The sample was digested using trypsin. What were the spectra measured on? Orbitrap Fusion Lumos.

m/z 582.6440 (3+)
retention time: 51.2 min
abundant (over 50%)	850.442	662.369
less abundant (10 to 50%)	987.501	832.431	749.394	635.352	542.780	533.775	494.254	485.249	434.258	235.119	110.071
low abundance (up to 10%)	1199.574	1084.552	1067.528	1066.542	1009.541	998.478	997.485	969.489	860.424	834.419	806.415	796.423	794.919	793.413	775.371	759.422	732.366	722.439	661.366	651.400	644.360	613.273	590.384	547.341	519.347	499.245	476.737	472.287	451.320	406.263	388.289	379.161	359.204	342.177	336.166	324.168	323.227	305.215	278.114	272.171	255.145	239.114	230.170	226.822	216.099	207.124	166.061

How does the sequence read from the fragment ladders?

The precursor is at m/z 582.6440, its charge is 3+, and its neutral mass is 1744.910 Da.

y series, C-terminal residue first, counted from water plus a proton (19.018):
y2 272.171: +253.153 = a gap, perhaps P + R
y3 359.204: +87.033 = S
y4 472.287: +113.083 = L/I
y5 635.352: +163.065 = Y
y6 749.394: +114.042 = N
y7 850.442: +101.048 = T
y8 987.501: +137.059 = H
y9 1084.552: +97.051 = P
y10 1199.574: +115.022 = D
Mass difference, last y ion to MH+: 546.34 = a gap, perhaps E + L/I, after taking off the terminal +304.21

Take a proton (1.007) as the start and read the b series from the N-terminus:
b1 434.258: +433.251 = E with the terminal +304.21
b2 547.341: +113.083 = L/I
b3 662.369: +115.028 = D
b4 759.422: +97.053 = P

Putting the steps together: (+304.21)-ELDPHTNYLS[253.153]. This is not a full sequence. Read L as L or I.

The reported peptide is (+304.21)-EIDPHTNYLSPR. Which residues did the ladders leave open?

253.153: PR, 253.154 by calculation
Whole peptide: calculated 1744.907 Da, measured 1744.910.

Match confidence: 99%
Assignments: imm H (110.071) | int(PH-28) (207.124) | int(TN) (216.099) | int(PH) (235.119) | int(HT) (239.114) | y2-17 (255.145) | y2 (272.171) | int(NY) (278.114) | cleaved tag (305.215) | int(PHT) (336.166) | y3-17 (342.177) | y3 (359.204) | int(TNY) (379.161) | a1 (406.263) | b1 (434.258) | y4 (472.287) | y8-18^2 (485.249) | y8^2 (494.254) | a2 (519.347) | y9-18^2 (533.775) | y9^2 (542.780) | b2 (547.341) | int(PHTNY) (613.273) | y5 (635.352) | b3-18 (644.360) | b3 (662.369) | y6-17 (732.366) | y6 (749.394) | b4 (759.422) | y7-18 (832.431) | y7 (850.442) | y8-18 (969.489) | y8 (987.501) | y9-18 (1066.542) | y9-17 (1067.528) | y9 (1084.552) | y10 (1199.574)